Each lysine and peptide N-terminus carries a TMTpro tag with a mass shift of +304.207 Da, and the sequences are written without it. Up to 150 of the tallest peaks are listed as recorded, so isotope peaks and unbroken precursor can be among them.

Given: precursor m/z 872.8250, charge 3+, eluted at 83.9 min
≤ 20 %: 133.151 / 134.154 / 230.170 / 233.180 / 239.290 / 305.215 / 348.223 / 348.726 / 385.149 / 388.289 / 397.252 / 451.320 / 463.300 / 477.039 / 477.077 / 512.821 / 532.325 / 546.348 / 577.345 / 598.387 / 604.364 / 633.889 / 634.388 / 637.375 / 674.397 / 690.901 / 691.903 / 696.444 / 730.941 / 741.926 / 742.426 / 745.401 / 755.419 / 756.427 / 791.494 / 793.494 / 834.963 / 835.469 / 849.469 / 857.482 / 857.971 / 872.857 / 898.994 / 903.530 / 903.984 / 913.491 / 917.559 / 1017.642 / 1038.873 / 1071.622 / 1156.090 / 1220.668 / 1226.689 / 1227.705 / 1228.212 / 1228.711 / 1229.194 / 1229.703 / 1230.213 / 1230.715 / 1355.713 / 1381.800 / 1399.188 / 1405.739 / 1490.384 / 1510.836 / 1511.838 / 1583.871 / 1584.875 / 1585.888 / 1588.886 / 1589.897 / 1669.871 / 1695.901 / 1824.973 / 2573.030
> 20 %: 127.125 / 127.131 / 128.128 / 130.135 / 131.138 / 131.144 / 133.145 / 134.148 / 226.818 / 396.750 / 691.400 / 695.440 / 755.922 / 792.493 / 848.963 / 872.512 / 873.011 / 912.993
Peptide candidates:
  WKTEIDEWQPPFK (confidence 99%)
Molecular formula: C106[13C]21H189N21[15N]6O31 | Theoretical neutral mass: 2615.4569 Da | Precursor error: -1.4 ppm | Bonds covered: 10 of 12 | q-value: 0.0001 | Organism: Bdellovibrio bacteriovorus | Measured neutral mass: 2615.453 Da | Stretches of unproven order: W1-T3
What each peak is: 127.125 is reporter, 127.131 is reporter, 128.128 is reporter, 130.135 is reporter, 131.138 is reporter, 131.144 is reporter, 133.145 is reporter, 133.151 is reporter, 134.148 is reporter, 134.154 is reporter, 305.215 is cleaved tag, 348.223 is y3^2+, 348.726 is y3^2+ 13C, 396.750 is y4^2+, 397.252 is y4^2+ 13C, 451.320 is y1, 463.300 is a1, 512.821 is b3^2+, 577.345 is b4^2+, 598.387 is y2, 633.889 is b5^2+, 634.388 is b5^2+ 13C, 691.400 is b6^2+, 691.903 is b6^2+ 13C, 695.440 is y3, 696.444 is y3 13C, 755.922 is b7^2+, 756.427 is b7^2+ 13C, 792.493 is y4, 793.494 is y4 13C, 848.963 is b8^2+, 849.469 is b8^2+ 13C, 903.530 is y5-NH3, 903.984 is b9-H2O^2+, 912.993 is b9^2+, 913.491 is b9^2+ 13C, 1381.800 is b6, 1510.836 is b7, 1511.838 is b7 13C, 1824.973 is b9

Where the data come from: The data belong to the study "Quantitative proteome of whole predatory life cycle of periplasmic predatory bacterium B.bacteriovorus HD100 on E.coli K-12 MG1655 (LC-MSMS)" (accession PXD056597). The sample material stems from Bdellovibrio bacteriovorus HD100. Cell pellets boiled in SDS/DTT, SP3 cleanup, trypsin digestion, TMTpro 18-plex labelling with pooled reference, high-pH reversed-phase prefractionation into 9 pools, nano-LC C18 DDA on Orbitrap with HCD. Experimental condition: strain: HD100 and K-12 MG1655; material: cell pellet; genotype: wild type; medium: Ca/HEPES buffer. Digestion enzyme: trypsin. Instrument = Orbitrap Fusion Lumos.